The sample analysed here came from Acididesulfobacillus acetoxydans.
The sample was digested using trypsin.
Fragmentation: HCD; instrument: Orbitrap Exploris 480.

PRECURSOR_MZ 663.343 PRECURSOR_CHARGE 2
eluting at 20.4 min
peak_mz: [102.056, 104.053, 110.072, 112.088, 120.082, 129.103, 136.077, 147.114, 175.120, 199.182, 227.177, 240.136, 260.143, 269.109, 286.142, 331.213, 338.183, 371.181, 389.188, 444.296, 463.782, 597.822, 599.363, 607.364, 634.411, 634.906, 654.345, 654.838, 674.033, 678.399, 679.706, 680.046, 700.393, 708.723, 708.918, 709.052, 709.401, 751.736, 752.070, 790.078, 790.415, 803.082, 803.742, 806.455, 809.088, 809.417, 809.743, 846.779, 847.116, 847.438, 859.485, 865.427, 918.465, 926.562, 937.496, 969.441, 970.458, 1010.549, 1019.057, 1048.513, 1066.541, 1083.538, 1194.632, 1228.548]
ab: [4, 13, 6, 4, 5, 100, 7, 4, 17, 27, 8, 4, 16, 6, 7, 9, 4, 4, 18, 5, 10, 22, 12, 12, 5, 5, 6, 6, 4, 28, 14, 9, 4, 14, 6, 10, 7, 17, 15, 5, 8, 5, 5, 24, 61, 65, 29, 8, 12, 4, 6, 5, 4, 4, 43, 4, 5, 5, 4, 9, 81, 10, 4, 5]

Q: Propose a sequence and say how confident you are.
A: MKEMQAYIGVR 0.99

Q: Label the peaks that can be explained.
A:
m/z 102.056: immonium E
m/z 104.053: immonium M
m/z 112.088: immonium R-NH3
m/z 136.077: immonium Y
m/z 175.120: y1+
m/z 260.143: b2+
m/z 331.213: y3+
m/z 371.181: b3-H2O+
m/z 389.188: b3+
m/z 444.296: y4+
m/z 597.822: y10++
m/z 607.364: y5+
m/z 654.345: p-H2O++
m/z 678.399: y6+
m/z 806.455: y7+
m/z 937.496: y8+
m/z 1066.541: y9+
m/z 1194.632: y10+

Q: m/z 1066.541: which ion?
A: Ion: y9+. m/z: 1066.541. Corresponds to the last 9 residues (EMQAYIGVR), charge 1+.

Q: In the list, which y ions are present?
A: y1, y3, y4, y5, y6, y7, y8, y9 and y10.

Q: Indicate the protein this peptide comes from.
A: Peptidase M29 aminopeptidase II (DEACI_1959, A0A8S0W925), residues 85 to 95.

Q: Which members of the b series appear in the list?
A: b2 and b3.